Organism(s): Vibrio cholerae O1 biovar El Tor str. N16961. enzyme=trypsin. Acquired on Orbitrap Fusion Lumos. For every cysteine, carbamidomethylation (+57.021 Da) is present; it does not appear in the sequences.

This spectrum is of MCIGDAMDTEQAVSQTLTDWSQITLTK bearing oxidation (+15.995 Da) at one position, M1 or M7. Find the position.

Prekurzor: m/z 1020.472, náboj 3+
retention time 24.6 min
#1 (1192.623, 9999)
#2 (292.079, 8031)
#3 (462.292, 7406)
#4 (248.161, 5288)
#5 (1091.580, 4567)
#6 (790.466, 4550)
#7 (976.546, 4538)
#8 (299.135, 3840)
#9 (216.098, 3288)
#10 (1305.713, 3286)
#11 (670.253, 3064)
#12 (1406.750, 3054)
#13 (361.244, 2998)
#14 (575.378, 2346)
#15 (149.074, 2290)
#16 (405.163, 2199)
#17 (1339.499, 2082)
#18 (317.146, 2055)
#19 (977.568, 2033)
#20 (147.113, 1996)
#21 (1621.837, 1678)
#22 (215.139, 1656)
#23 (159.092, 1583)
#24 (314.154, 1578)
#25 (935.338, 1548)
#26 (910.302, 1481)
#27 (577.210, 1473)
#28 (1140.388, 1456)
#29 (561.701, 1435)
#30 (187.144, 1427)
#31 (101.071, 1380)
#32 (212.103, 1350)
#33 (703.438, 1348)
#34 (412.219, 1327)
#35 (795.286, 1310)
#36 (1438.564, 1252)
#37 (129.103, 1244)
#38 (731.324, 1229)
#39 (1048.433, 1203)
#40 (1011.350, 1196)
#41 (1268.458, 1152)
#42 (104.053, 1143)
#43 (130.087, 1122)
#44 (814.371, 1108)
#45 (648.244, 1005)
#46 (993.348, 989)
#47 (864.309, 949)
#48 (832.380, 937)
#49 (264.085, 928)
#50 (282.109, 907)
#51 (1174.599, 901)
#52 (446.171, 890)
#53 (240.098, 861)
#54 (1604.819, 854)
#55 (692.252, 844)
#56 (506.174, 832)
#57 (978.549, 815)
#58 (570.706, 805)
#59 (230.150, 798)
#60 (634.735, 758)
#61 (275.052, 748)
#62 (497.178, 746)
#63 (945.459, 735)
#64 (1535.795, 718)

The modification resides on M7; written in full, MCIGDAM(+15.99)DTEQAVSQTLTDWSQITLTK. ion(s): b(2) at 292.079, b(3) at 405.163 and b(5) at 577.210 | fits: M7 | does not fit: M1.

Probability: 99%
Assignments: {"Imm-Q": 101.071, "Imm-M": 104.053, "y(1)-H2O": 129.103, "y(1)-NH3": 130.087, "y(1)": 147.113, "Imm-W": 159.092, "int(TL-CO)": 187.144, "int(TL)": 215.139, "int(SQ)": 216.098, "y(2)-H2O": 230.150, "y(2)": 248.161, "a(2)": 264.085, "b(2)": 292.079, "int(SQT-H2O)": 299.135, "int(SQT)": 317.146, "y(3)": 361.244, "b(3)": 405.163, "int(CIGD)": 446.171, "y(4)": 462.292, "y(5)": 575.378, "b(5)": 577.210, "b(6)": 648.244, "y(6)": 703.438, "y(7)": 790.466, "b(7)": 795.286, "b(8)": 910.302, "y(8)": 976.546, "b(9)-H2O": 993.348, "b(9)": 1011.350, "y(9)": 1091.580, "b(10)": 1140.388, "y(10)-H2O": 1174.599, "y(10)": 1192.623, "b(11)": 1268.458, "y(11)": 1305.713, "b(12)": 1339.499, "y(12)": 1406.750, "b(13)": 1438.564, "y(14)-NH3": 1604.819, "y(14)": 1621.837}